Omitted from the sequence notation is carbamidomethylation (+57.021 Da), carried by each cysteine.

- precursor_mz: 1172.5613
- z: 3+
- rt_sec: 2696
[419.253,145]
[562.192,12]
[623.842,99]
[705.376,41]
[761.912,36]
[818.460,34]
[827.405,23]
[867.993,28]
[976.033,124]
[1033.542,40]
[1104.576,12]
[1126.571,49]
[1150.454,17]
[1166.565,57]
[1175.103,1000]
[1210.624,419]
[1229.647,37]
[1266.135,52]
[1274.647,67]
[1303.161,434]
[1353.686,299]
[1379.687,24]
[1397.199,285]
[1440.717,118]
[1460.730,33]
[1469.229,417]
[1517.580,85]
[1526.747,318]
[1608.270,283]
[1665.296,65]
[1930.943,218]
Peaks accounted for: 623.842 y10 2+, 705.376 y11 2+ +Y, 761.912 y12 2+ +L, 818.460 y13 2+ +I, 867.993 y14 2+ +V, 976.033 y16 2+ +SE, 1033.542 y17 2+ +D, 1126.571 y19 2+ +GE, 1175.103 y20 2+ +P, 1210.624 y21 2+ +A, 1274.647 y22 2+ +Q, 1303.161 y23 2+ +G, 1353.686 y24 2+ +T, 1397.199 y25 2+ +S, 1440.717 y26 2+ +S, 1469.229 y27 2+ +G, 1526.747 y28 2+ +D, 1608.270 y29 2+ +Y, 1665.296 y30 2+ +N, 1229.647 y10-NH3, 1266.135 y22-NH3 2+, 1460.730 y27-NH3 2+, 562.192 b4-NH3, 1150.454 b11-NH3, 1166.565 precursor-H2O 3+
Candidate sequences:
#1 WNYDGSSTGQAPGEDSEVILYPQAIFRDPFR (confidence 99%)
PTMs: none
Formula: C158H227N41O51
Theoretical neutral mass: 3514.6430 Da
Precursor error: +5.4 ppm
Share of listed intensity explained: 90%
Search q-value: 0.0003
Neutral mass: 3514.662 Da

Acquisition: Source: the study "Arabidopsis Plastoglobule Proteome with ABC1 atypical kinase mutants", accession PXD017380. Source organism: Arabidopsis thaliana. Sample conditions: strain: Col-0; time: 2.5 weeks growth; medium: soil, 16 hour photoperiod. Proteins were subjected to digestion with trypsin. The instrument was Q Exactive.